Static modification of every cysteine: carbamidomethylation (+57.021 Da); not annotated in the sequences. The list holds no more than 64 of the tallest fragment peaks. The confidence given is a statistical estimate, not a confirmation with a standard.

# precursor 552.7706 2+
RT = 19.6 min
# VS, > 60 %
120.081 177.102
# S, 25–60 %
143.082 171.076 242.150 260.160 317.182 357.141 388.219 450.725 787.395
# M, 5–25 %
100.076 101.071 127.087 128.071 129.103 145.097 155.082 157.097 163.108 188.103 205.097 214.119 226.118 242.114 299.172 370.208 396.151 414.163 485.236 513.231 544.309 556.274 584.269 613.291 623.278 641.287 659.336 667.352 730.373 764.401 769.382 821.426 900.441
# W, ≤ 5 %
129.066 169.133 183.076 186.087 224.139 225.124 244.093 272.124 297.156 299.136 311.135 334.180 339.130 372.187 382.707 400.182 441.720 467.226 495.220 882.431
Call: GFP[Oxidation]GADGVAGP[Oxidation]K 75%
Neutral mass: 1103.527 Da
Fragment matches:
m/z 101.07: internal GA-CO
m/z 120.08: Imm-F
m/z 129.07: internal GA
m/z 129.10: y1-H2O+
m/z 143.08: internal P[Oxidation]G-CO
m/z 157.10: internal GV
m/z 171.08: internal P[Oxidation]G
m/z 177.10: a2+
m/z 205.10: b2+
m/z 242.11: internal P[Oxidation]GA
m/z 242.15: y2-H2O+
m/z 244.09: internal GAD
m/z 260.16: y2+
m/z 272.12: internal DGV
m/z 299.17: y3-H2O+
m/z 317.18: y3+
m/z 357.14: internal P[Oxidation]GAD
m/z 370.21: y4-H2O+
m/z 388.22: y4+
m/z 414.16: internal P[Oxidation]GADG
m/z 441.72: y10-H2O++
m/z 450.73: y10++
m/z 513.23: internal P[Oxidation]GADGV
m/z 544.31: y6+
m/z 659.34: y7+
m/z 730.37: y8+
m/z 769.38: y9-H2O+
m/z 787.40: y9+
m/z 882.43: y10-H2O+
m/z 900.44: y10+

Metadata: The origin of the sample is Homo sapiens. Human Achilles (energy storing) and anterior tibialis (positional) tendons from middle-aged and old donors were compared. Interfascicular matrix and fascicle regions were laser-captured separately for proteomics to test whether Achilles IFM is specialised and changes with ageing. Proteolysis was carried out with trypsin. These spectra were measured on Q Exactive.